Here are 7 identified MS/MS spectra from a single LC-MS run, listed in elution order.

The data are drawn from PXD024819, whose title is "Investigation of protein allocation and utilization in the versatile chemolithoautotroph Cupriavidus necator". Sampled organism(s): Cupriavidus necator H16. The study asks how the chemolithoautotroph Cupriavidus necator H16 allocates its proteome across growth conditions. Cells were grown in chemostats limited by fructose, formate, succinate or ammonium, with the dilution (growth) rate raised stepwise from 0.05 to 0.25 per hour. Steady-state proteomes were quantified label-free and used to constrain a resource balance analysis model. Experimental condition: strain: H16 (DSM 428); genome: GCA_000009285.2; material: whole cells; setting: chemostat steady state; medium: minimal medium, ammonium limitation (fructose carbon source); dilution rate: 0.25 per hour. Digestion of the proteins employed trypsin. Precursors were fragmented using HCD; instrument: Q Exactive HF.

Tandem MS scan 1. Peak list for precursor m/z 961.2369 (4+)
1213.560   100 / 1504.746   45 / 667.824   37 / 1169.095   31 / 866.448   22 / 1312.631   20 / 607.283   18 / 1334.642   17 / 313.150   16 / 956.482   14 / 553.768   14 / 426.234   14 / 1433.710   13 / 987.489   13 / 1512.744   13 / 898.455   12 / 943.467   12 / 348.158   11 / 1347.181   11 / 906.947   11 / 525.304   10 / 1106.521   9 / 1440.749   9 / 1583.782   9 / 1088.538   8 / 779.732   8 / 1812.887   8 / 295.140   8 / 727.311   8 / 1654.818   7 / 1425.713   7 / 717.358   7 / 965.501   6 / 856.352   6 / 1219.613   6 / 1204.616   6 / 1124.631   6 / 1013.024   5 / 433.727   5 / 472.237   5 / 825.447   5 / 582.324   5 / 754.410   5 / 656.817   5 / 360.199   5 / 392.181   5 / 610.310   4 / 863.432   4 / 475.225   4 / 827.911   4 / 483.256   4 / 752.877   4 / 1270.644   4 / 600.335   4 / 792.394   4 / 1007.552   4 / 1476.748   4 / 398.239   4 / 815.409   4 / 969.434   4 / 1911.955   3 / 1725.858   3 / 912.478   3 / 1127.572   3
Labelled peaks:
| m/z | ion |
|---|---|
| 360.199 | y3 |
| 475.225 | y4 |
| 727.311 | y6 |
| 856.352 | y7 |
| 969.434 | y8 |
| 1213.560 | y10 |
| 607.283 | y10^2 |
| 1312.631 | y11 |
| 656.817 | y11^2 |
| 1425.713 | y12 |
| 1512.744 | y13 |
| 1583.782 | y14 |
| 792.394 | y14^2 |
| 1654.818 | y15 |
| 827.911 | y15^2 |
| 1725.858 | y16 |
| 863.432 | y16^2 |
| 1812.887 | y17 |
| 906.947 | y17^2 |
| 1911.955 | y18 |
| 956.482 | y18^2 |
| 1013.024 | y19^2 |
| 1169.095 | y22^2 |
| 779.732 | y22^3 |
| 1204.616 | y23^2 |
| 912.478 | y26^3 |
| 348.158 | b3 |
| 815.409 | b7 |
| 943.467 | b8 |
| 472.237 | b8^2 |
| 1106.521 | b9 |
| 553.768 | b9^2 |
| 1219.613 | b10 |
| 610.310 | b10^2 |
| 1334.642 | b11 |
| 667.824 | b11^2 |
| 1433.710 | b12 |
| 717.358 | b12^2 |
| 1504.746 | b13 |
| 752.877 | b13^2 |
| 1270.644 | b11-CH4SO |
| 1440.749 | b13-CH4SO |
| 1476.748 | a13 |
| 295.140 | internal-PSQ-H2O |
| 313.150 | internal-PSQ |
| 392.181 | internal-YID |
| 426.234 | internal-PSQI |
| 525.304 | internal-PSQIV |
Hits:
1. M[Oxidation]VTPDRVQYIDVAPSQIVSAAASLVPFLEHDDANR with an M+1 precursor - 99%

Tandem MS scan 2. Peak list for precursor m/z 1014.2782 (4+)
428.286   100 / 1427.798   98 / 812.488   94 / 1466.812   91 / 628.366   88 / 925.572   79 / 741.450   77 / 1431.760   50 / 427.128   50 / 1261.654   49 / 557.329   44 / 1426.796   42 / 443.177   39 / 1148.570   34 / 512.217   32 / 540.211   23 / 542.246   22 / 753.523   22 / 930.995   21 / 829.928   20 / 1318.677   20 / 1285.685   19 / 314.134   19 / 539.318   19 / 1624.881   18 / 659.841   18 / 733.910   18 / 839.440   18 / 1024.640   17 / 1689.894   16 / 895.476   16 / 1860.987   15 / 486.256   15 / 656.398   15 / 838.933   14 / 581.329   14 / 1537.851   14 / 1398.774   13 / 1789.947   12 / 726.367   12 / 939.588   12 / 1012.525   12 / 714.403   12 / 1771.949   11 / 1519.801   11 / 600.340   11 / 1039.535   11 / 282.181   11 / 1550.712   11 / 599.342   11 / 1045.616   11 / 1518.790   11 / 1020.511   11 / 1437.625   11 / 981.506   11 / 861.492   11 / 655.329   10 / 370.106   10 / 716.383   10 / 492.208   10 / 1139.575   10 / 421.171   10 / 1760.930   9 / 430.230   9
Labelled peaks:
| m/z | ion |
|---|---|
| 428.286 | y4 |
| 557.329 | y5 |
| 628.366 | y6 |
| 741.450 | y7 |
| 812.488 | y8 |
| 925.572 | y9 |
| 1024.640 | y10 |
| 1466.812 | y14 |
| 733.910 | y14^2 |
| 1537.851 | y15 |
| 1624.881 | y16 |
| 1771.949 | y17 |
| 1020.511 | b9 |
| 1148.570 | b11 |
| 1261.654 | b12 |
| 1318.677 | b13 |
| 659.841 | b13^2 |
| 1431.760 | b14 |
| 716.383 | b14^2 |
| 1518.790 | b15 |
| 838.933 | b17^2 |
| 1789.947 | b18 |
| 895.476 | b18^2 |
| 1860.987 | b19 |
| 930.995 | b19^2 |
| 1012.525 | b20^2 |
| 539.318 | y5-H2O |
| 829.928 | b17-H2O^2 |
| 1039.535 | b21-NH3^2 |
| 282.181 | internal-PLA |
| 314.134 | internal-PTD |
| 421.171 | internal-AYAN[Deamidated] |
| 443.177 | internal-PTDE |
| 542.246 | internal-PTDEV |
| 655.329 | internal-PTDEVL |
| 839.440 | b17^2 isotope |
| 1519.801 | b15 isotope |
Hits:
1. AQLEEALQHGALGLSTGLAYAN[Deamidated]AFSAPTDEVLALAEPLAK with an M+2 precursor - 85%

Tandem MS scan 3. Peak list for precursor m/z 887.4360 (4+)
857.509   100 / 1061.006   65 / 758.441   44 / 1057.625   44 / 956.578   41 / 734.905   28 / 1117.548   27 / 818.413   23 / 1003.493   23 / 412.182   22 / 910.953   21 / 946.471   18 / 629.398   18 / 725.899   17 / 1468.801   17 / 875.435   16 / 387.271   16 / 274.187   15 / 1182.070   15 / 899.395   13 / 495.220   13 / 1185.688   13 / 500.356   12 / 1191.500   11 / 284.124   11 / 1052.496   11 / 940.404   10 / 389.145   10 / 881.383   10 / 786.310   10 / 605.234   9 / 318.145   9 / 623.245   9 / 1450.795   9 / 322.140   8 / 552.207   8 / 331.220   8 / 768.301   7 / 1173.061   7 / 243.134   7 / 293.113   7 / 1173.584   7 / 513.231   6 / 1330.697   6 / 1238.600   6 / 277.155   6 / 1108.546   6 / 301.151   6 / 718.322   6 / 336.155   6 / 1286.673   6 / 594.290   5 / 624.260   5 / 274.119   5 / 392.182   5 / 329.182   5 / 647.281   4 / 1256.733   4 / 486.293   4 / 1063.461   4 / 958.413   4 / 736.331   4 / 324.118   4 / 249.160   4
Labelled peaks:
| m/z | ion |
|---|---|
| 331.220 | y2 |
| 946.471 | y7 |
| 818.413 | y13^2 |
| 875.435 | y14^2 |
| 910.953 | y15^2 |
| 1003.493 | y17^2 |
| 1061.006 | y18^2 |
| 1117.548 | y19^2 |
| 1182.070 | y20^2 |
| 1238.600 | y21^2 |
| 336.155 | b3 |
| 958.413 | b9 |
| 1052.496 | y18-NH3^2 |
| 1108.546 | y19-H2O^2 |
| 1173.061 | y20-H2O^2 |
| 318.145 | b3-H2O |
| 940.404 | b9-H2O |
Hits:
1. ATYATSDFTLLELN[Deamidated]NAANPAFNLFWAGWDRR - 85%

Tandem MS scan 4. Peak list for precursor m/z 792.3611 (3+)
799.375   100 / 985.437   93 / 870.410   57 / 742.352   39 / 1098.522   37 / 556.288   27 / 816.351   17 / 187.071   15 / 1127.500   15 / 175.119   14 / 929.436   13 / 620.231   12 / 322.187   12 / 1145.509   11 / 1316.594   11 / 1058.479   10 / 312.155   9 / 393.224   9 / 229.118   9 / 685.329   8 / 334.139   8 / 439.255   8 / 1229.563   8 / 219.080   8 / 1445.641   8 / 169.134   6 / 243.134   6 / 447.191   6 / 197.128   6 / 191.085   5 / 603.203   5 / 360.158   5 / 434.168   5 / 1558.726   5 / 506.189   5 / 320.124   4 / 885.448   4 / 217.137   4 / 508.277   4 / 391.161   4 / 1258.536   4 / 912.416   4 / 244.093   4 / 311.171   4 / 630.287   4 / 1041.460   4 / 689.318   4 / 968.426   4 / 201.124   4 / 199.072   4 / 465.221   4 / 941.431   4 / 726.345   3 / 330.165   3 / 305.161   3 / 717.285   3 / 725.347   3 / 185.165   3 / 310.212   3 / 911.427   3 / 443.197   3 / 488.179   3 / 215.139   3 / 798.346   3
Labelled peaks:
| m/z | ion |
|---|---|
| 175.119 | y1 |
| 322.187 | y2 |
| 393.224 | y3 |
| 556.288 | y4 |
| 685.329 | y5 |
| 742.352 | y6 |
| 799.375 | y7 |
| 870.410 | y8 |
| 985.437 | y9 |
| 1098.522 | y10 |
| 1229.563 | y11 |
| 1316.594 | y12 |
| 1445.641 | y13 |
| 1558.726 | y14 |
| 187.071 | b2 |
| 334.139 | b3 |
| 391.161 | b4 |
| 506.189 | b5 |
| 620.231 | b6 |
| 717.285 | b7 |
| 816.351 | b8 |
| 929.436 | b9 |
| 1058.479 | b10 |
| 1145.509 | b11 |
| 305.161 | y2-NH3 |
| 488.179 | b5-H2O |
| 603.203 | b6-NH3 |
| 798.346 | b8-H2O |
| 911.427 | b9-H2O |
| 912.416 | b9-NH3 |
| 1041.460 | b10-NH3 |
| 1127.500 | b11-H2O |
| 1258.536 | b12-H2O |
| 169.134 | internal-PV-CO |
| 191.085 | internal-SM-CO |
| 197.128 | internal-PV |
| 201.124 | internal-LD-CO |
| 215.139 | internal-LE-CO |
| 219.080 | internal-SM |
| 229.118 | internal-LD |
| 243.134 | internal-LE |
| 244.093 | internal-DAG |
| 310.212 | internal-PVL |
| 311.171 | internal-NPV |
| 312.155 | internal-LES-H2O |
| 320.124 | internal-FGD |
| 330.165 | internal-LES |
| 360.158 | internal-MLD |
| 434.168 | internal-FGDN |
| 439.255 | internal-PVLE |
| 447.191 | internal-SMLD |
Hits:
1. DAFGDNPVLESMLDAGGEYAFR with an M+1 precursor - 99%

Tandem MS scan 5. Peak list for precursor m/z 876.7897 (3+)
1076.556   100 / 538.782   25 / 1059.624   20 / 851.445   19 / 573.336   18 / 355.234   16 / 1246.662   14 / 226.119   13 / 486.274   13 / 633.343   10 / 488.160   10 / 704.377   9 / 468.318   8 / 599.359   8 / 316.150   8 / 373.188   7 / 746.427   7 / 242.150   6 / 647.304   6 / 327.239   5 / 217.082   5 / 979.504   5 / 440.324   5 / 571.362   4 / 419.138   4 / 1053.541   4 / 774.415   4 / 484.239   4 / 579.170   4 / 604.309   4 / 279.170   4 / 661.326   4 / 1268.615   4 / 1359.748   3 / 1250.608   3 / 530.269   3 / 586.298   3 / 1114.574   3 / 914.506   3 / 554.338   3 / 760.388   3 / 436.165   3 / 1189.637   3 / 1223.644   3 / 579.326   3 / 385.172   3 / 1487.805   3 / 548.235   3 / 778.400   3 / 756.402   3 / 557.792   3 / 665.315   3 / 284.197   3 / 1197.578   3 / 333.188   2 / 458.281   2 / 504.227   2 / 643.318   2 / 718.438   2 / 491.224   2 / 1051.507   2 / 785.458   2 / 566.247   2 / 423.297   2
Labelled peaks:
| m/z | ion |
|---|---|
| 573.336 | y5 |
| 704.377 | y6 |
| 851.445 | y7 |
| 979.504 | y8 |
| 1076.556 | y9 |
| 538.782 | y9^2 |
| 1189.637 | y10 |
| 1246.662 | y11 |
| 1359.748 | y12 |
| 1487.805 | y14 |
| 217.082 | b2 |
| 316.150 | b3 |
| 566.247 | b5 |
| 665.315 | b6 |
| 778.400 | b7 |
| 1197.578 | b12 |
| 1268.615 | b13 |
| 530.269 | y9-NH3^2 |
| 548.235 | b5-H2O |
| 647.304 | b6-H2O |
| 760.388 | b7-H2O |
| 1051.507 | b10-H2O |
| 1250.608 | b13-H2O |
| 226.119 | internal-PQ |
| 242.150 | internal-GAI |
| 284.197 | internal-IGI |
| 355.234 | internal-AIGI |
| 373.188 | internal-PQF |
| 486.274 | internal-IPQF |
| 504.227 | internal-PQFM |
Hits:
1. TDVYSVLGSFAGAIGIPQFMPTSLR with an M+1 precursor - 99%

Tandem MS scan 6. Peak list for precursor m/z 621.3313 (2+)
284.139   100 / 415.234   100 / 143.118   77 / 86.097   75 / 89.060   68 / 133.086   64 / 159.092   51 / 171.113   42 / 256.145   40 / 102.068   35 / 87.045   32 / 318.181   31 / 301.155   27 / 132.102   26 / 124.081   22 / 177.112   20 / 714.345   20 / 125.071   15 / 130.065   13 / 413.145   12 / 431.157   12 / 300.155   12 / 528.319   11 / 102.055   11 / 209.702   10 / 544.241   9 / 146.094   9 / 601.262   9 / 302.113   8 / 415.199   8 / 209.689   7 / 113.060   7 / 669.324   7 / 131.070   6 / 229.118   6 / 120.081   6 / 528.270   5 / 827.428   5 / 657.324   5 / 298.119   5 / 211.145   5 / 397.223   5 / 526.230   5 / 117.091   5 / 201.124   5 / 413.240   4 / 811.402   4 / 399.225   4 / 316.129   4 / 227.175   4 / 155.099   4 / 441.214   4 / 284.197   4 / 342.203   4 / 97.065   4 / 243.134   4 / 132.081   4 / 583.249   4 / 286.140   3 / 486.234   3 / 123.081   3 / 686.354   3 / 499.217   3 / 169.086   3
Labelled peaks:
| m/z | ion |
|---|---|
| 132.102 | y1 |
| 318.181 | y2 |
| 415.234 | y3 |
| 528.319 | y4 |
| 171.113 | b2 |
| 300.155 | b3 |
| 486.234 | b4 |
| 601.262 | b5 |
| 714.345 | b6 |
| 827.428 | b7 |
| 397.223 | y3-H2O |
| 583.249 | b5-H2O |
| 143.118 | a2 |
| 686.354 | a6 |
| 201.124 | internal-DL-CO |
| 211.145 | internal-LP |
| 227.175 | internal-LL |
| 229.118 | internal-DL |
| 243.134 | internal-IE |
| 256.145 | internal-PW-CO |
| 284.139 | internal-PW |
| 298.119 | internal-EW-H2O |
| 302.113 | internal-WD |
| 316.129 | internal-EW |
| 342.203 | internal-DLL |
| 413.145 | internal-EWD-H2O |
| 415.199 | internal-WDL |
| 431.157 | internal-EWD |
| 544.241 | internal-IEWD |
| 86.097 | immonium L/I |
| 102.055 | immonium E |
| 159.092 | immonium W |
Hits:
1. GIEWDLLPWL - 99%

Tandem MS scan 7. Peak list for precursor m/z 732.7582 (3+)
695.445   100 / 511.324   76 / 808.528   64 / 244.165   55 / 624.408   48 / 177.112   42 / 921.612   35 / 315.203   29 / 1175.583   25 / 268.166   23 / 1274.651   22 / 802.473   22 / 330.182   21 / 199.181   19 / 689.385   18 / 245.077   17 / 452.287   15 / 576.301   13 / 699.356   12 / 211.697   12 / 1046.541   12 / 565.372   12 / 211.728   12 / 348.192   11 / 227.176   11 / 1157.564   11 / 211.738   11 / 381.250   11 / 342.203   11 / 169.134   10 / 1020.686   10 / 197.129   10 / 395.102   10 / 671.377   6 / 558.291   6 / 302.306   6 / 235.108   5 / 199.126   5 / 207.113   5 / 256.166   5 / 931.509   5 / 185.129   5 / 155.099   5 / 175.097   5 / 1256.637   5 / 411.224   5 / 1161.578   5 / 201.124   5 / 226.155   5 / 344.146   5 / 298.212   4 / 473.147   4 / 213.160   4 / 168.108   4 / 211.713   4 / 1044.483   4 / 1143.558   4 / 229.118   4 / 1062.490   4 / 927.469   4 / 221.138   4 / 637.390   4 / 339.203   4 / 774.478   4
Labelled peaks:
| m/z | ion |
|---|---|
| 244.165 | y2 |
| 315.203 | y3 |
| 511.324 | y5 |
| 256.166 | y5^2 |
| 624.408 | y6 |
| 695.445 | y7 |
| 808.528 | y8 |
| 921.612 | y9 |
| 1020.686 | y10 |
| 235.108 | b2 |
| 348.192 | b3 |
| 576.301 | b5 |
| 689.385 | b6 |
| 802.473 | b7 |
| 931.509 | b8 |
| 1046.541 | b9 |
| 1175.583 | b10 |
| 1274.651 | b11 |
| 226.155 | y2-H2O |
| 199.126 | y4-NH3^2 |
| 330.182 | b3-H2O |
| 558.291 | b5-H2O |
| 671.377 | b6-H2O |
| 1157.564 | b10-H2O |
| 1256.637 | b11-H2O |
| 207.113 | a2 |
| 774.478 | a7 |
| 169.134 | internal-PV-CO |
| 185.129 | internal-LA |
| 197.129 | internal-PV |
| 199.181 | internal-LL-CO |
| 201.124 | internal-SL |
| 213.160 | internal-VL |
| 227.176 | internal-LL |
| 229.118 | internal-LD |
| 245.077 | internal-ED |
| 268.166 | internal-PVA |
| 298.212 | internal-LLA |
| 342.203 | internal-LLD |
| 344.146 | internal-DEV |
| 381.250 | internal-ALPV |
Hits:
1. FSLLDLIEDEVLLALPVAPK with an M+1 precursor - 99%